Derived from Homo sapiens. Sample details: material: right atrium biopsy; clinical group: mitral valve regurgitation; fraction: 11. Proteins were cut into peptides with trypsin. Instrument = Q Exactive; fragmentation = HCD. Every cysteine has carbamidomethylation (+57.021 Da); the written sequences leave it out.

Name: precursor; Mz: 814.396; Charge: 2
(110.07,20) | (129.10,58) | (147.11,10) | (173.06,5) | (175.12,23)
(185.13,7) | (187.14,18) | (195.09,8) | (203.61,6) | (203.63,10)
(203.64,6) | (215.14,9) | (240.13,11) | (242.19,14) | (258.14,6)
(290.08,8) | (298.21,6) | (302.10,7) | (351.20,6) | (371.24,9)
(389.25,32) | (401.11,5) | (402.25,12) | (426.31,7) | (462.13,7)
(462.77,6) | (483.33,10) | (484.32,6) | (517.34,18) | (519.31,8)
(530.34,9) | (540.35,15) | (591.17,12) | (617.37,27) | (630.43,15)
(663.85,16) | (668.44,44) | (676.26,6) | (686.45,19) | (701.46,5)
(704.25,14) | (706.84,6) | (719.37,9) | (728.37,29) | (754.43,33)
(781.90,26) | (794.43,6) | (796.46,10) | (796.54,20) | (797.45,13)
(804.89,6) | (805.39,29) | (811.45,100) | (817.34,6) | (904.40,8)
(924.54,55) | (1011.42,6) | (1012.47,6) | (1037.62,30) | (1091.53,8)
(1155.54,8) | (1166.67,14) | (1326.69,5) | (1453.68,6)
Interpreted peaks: y1 +R (175.12) | y3 +NI (402.25) | y4 +K (530.34) | y5 +S (617.37) | y6 +H (754.43) | y7 +G (811.45) | y8 +L (924.54) | y8++ (462.77) | y9 +L (1037.62) | y9++ (519.31) | y10 +E (1166.67) | y11 +C (1326.69) | y11++ (663.85) | y12++ +E (728.37) | b2 +GD (173.06) | b3 +E (302.10) | b4 +C (462.13) | b5 +E (591.17) | b6 +L (704.25) | b7 +L (817.34) | b9 +GH (1011.42) | b13 (1453.68) | y7-NH3 (794.43) | y12-H2O++ (719.37) | a6 (676.26) | p-H2O++ (805.39) | internal GH (195.09) | internal EC (290.08) | imm. H (110.07)
Rank 1: GDECELLGHSKNIR
Probability: 99%
Modifications: only the fixed ones
Formula: C66H110N22O24S
Backbone bonds with an ion: 11 of 13
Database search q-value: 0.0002
Source protein: Elongation factor Tu, mitochondrial (TUFM, P49411)
Protein positions: 290-303
Measured neutral mass: 1626.777 Da